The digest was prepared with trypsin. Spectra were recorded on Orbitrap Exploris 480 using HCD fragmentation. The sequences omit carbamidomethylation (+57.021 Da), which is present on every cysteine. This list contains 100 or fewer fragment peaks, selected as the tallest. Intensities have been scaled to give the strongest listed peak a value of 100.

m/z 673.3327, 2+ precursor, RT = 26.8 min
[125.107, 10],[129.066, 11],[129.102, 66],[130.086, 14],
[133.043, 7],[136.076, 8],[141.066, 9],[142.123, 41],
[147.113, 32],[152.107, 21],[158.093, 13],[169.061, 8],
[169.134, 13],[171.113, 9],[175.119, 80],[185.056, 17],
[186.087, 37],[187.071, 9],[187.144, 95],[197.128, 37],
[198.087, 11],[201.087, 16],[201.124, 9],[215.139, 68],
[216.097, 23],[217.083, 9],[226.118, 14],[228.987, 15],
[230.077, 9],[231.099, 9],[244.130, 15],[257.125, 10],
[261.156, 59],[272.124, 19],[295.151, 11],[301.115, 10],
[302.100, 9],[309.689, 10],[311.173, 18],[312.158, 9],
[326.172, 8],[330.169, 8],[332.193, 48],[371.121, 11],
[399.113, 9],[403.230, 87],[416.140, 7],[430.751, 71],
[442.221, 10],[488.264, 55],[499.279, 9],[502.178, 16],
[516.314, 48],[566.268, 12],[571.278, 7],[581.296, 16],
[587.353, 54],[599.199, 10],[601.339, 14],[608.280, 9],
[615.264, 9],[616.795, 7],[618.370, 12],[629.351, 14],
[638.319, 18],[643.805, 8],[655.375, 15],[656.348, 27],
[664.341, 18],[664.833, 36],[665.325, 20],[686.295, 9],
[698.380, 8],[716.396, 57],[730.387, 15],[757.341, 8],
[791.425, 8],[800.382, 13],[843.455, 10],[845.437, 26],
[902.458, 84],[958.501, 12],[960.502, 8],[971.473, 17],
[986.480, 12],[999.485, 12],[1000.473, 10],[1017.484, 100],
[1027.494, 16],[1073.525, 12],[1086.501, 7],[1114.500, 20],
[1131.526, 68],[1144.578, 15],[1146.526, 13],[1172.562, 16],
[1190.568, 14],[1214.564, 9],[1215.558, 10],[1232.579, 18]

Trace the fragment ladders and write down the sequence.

The precursor has m/z 673.3327 and charge 2+, which gives a neutral mass of 1344.651 Da.

The y series is read from the C-terminus and starts from water plus a proton (19.018):
y1 147.113: +128.095 = K
y2 261.156: +114.043 = N
y3 332.193: +71.037 = A
y4 403.230: +71.037 = A
y5 516.314: +113.084 = L/I
y6 587.353: +71.039 = A
y7 716.396: +129.043 = E
y8 845.437: +129.041 = E
y9 902.458: +57.021 = G
y10 1017.484: +115.026 = D
y11 1131.526: +114.042 = N
y12 1232.579: +101.053 = T
Taking the last y ion from MH+ leaves 113.08 = L/I

We match the spectrum to LTNDGEEALAANK, calculated mass 1344.652 Da. The mass differences alone cannot distinguish L from I.

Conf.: 99%
Explained peaks:
1017.484,y10+
187.144,a2+
403.230,y4+
902.458,y9+
1131.526,y11+
215.139,b2+
129.102,y1-H2O+
261.156,y2+
716.396,y7+
587.353,y6+
332.193,y3+
516.314,y5+
197.128,b2-H2O+
186.087,int(AN)
147.113,y1+
845.437,y8+
216.097,int(TN)
1114.500,y11-NH3+
1232.579,y12+
311.173,b3-H2O+
201.087,int(EA)
244.130,y2-NH3+
130.086,y1-NH3+
158.093,int(AN-CO)
566.268,y11++
198.087,int(TN-H2O)
257.125,int(AAN)
1215.558,y12-NH3+
302.100,int(DGE)
230.077,int(ND)
187.071,int(GE)
608.280,y12-NH3++
312.158,b3-NH3+
1214.564,y12-H2O+
698.380,y7-H2O+
169.061,int(GE-H2O)
616.795,y12++
416.140,int(NDGE)